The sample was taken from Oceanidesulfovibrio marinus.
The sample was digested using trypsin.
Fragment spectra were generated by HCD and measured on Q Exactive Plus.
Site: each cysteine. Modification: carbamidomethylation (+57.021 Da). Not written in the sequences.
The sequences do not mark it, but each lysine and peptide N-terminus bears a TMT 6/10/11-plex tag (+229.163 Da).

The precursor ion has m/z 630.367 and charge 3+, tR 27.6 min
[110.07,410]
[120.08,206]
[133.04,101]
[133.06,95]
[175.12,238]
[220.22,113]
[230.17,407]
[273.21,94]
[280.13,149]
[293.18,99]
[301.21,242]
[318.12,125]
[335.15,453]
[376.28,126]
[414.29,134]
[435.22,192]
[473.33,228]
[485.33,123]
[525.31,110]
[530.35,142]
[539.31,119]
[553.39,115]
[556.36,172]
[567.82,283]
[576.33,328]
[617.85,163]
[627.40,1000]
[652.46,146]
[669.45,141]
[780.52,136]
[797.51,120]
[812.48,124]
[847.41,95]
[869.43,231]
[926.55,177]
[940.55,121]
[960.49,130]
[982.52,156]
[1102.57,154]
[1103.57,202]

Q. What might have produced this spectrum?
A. PLLVQCHGQPGPK
Certainty: very strong
Other possibilities: nothing close

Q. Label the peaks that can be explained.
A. 110.07 [imm. H], 133.04 [imm. C(cam)], 230.17 [cleaved tag], 376.28 [y1], 473.33 [y2], 530.35 [y3], 539.31 [b7 2+], 553.39 [b3], 567.82 [b8 2+], 627.40 [y4], 652.46 [b4], 780.52 [b5], 812.48 [y6], 940.55 [b6]

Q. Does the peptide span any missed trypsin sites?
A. No missed cleavages.